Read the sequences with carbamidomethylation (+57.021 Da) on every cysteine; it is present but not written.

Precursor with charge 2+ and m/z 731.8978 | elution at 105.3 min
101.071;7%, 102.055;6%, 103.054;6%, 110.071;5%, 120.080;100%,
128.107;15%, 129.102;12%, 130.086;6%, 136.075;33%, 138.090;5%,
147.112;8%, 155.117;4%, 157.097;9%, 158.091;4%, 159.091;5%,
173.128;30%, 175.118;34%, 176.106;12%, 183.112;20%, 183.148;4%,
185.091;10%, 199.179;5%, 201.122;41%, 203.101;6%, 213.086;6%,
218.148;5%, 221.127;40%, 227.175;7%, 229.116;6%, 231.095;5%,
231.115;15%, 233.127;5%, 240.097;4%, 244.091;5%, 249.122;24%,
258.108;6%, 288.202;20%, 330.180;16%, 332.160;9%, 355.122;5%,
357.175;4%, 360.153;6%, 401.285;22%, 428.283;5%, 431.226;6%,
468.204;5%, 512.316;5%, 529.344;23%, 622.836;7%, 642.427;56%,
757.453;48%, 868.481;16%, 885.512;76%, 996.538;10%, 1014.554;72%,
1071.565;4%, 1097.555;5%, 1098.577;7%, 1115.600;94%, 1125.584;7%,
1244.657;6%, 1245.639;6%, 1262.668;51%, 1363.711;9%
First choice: VTFTEQDLQLLR - 99%
Modified residues: none
Elemental formula: C65H107N17O21
Theoretical neutral mass: 1461.7827 Da
Share of listed intensity explained: 82%
Observed mass: 1461.781 Da
Residues the ladder does not order: none
Peaks accounted for:
101.071;7% immonium Q, 102.055;6% immonium E, 103.054;6% ?, 110.071;5% ?, 120.080;100% immonium F,
128.107;15% ?, 129.102;12% ?, 130.086;6% ?, 136.075;33% ?, 138.090;5% ?,
147.112;8% ?, 155.117;4% ?, 157.097;9% ?, 158.091;4% y1-NH3+, 159.091;5% ?,
173.128;30% a2+, 175.118;34% y1+, 176.106;12% ?, 183.112;20% b2-H2O+, 183.148;4% ?,
185.091;10% ?, 199.179;5% int. LL-CO, 201.122;41% b2+, 203.101;6% int. TE-CO, 213.086;6% int. TE-H2O,
218.148;5% ?, 221.127;40% int. TF-CO, 227.175;7% int. LL, 229.116;6% int. DL, 231.095;5% int. TE,
231.115;15% ?, 233.127;5% ?, 240.097;4% int. EQ-H2O, 244.091;5% int. QD, 249.122;24% int. TF,
258.108;6% int. EQ, 288.202;20% y2+, 330.180;16% b3-H2O+, 332.160;9% ?, 355.122;5% ?,
357.175;4% int. QDL, 360.153;6% ?, 401.285;22% y3+, 428.283;5% ?, 431.226;6% b4-H2O+,
468.204;5% ?, 512.316;5% y4-NH3+, 529.344;23% y4+, 622.836;7% y10-H2O++, 642.427;56% y5+,
757.453;48% y6+, 868.481;16% y7-NH3+, 885.512;76% y7+, 996.538;10% y8-H2O+, 1014.554;72% y8+,
1071.565;4% ?, 1097.555;5% ?, 1098.577;7% y9-NH3+, 1115.600;94% y9+, 1125.584;7% ?,
1244.657;6% y10-H2O+, 1245.639;6% y10-NH3+, 1262.668;51% y10+, 1363.711;9% y11+

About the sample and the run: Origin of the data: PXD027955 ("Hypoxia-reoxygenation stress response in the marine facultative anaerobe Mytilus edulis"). Sampled organism(s): Mytilus edulis. Experimental condition: material: digestive gland mitochondria; extract: phosphoprotein enrichment; treatment: hypoxia-reoxygenation (10 min anoxia, 15 min reoxygenation). Digestion was done with trypsin. Which instrument? Q Exactive.